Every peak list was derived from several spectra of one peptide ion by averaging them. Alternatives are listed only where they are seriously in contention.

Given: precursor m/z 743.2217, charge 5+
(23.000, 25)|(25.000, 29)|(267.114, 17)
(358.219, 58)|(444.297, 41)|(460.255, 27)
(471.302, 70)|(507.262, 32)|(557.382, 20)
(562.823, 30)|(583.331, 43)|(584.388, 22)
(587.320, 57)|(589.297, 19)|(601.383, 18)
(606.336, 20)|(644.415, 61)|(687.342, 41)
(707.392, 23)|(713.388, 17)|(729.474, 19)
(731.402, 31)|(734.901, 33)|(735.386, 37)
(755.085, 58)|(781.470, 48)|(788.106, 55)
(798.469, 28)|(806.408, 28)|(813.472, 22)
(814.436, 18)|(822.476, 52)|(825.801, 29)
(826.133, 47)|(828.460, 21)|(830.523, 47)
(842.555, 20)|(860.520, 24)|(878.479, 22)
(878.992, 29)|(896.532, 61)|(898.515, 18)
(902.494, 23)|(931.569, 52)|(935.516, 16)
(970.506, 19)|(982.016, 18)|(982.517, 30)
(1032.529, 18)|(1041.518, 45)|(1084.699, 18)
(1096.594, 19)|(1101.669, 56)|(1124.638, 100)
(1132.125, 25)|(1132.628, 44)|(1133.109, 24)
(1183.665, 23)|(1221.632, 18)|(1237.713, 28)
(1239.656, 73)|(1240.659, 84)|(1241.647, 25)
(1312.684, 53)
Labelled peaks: [(601.383, "y5"), (729.474, "y6 +K"), (842.555, "y7 +L"), (1084.699, "y9 +EI"), (781.470, "y13++"), (860.520, "y15++ +SA"), (1096.594, "y19++"), (731.402, "y19+++"), (1132.125, "y20++ +A"), (755.085, "y20+++"), (788.106, "y21+++ +V"), (825.801, "y22+++ +L"), (896.532, "b8"), (1124.638, "b10 +LD"), (562.823, "b10++"), (1237.713, "b11 +I"), (1132.628, "b21++"), (826.133, "y22+++ isotope")]
Proposed peptides:
- VAERIDIVLDILVAGDYHSAIHNLEILKAELLR, 90%
Monoisotopic mass: 3711.0723 Da; Matched intensity: 30%; Bond coverage: 13 of 32

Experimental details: Species sampled: Escherichia coli. Fragmentation was done with HCD.